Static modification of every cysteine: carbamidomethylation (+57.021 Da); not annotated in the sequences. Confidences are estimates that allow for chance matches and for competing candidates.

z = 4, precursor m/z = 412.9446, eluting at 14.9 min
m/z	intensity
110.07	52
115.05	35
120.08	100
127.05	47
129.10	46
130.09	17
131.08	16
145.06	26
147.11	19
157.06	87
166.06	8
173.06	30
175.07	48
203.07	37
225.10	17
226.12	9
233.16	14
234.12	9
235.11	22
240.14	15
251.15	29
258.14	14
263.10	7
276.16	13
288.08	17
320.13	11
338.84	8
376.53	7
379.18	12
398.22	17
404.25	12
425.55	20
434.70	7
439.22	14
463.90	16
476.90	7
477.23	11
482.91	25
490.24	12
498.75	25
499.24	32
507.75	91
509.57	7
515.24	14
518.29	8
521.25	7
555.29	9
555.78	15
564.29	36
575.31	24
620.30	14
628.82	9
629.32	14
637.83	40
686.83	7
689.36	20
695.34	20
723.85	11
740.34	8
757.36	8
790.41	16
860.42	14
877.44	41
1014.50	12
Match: SDGDFLHSTNGNKEK (almost certain, 99%)
Elemental formula: C68H105N21O27; Calculated monoisotopic mass: 1647.7489 Da; Precursor error: +0.3 ppm; Share of listed intensity explained: 76%; Bond coverage: 14 of 14; Organism: Homo sapiens
Identified fragments:
immonium H: 110.07
immonium F: 120.08
y1-H2O: 129.10
y1-NH3: 130.09
internal-DG-CO: 145.06
y1: 147.11
internal-DG: 173.06
a2: 175.07
b2: 203.07
internal-HS: 225.10
internal-DF-CO: 235.11
internal-LH: 251.15
y2-H2O: 258.14
internal-DF: 263.10
y2: 276.16
internal-DGD: 288.08
internal-GDF: 320.13
y9³⁺: 338.84
y10³⁺: 376.53
internal-FLH: 398.22
y3: 404.25
y11³⁺: 425.55
y8²⁺: 439.22
y12³⁺: 463.90
y13³⁺: 482.91
y9-H2O²⁺: 498.75
y9-NH3²⁺: 499.24
y9²⁺: 507.75
y4: 518.29
y14³⁺: 521.25
y10-H2O²⁺: 555.29
y10-NH3²⁺: 555.78
y10²⁺: 564.29
y5: 575.31
y11-H2O²⁺: 628.82
y11-NH3²⁺: 629.32
y11²⁺: 637.83
y12-NH3²⁺: 686.83
y6: 689.36
y12²⁺: 695.34
y13²⁺: 723.85
y7: 790.41
y8-NH3: 860.42
y8: 877.44
y9: 1014.50

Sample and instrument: Species sampled: Homo sapiens. Enzyme used for proteolysis: trypsin. Fragmentation method: HCD.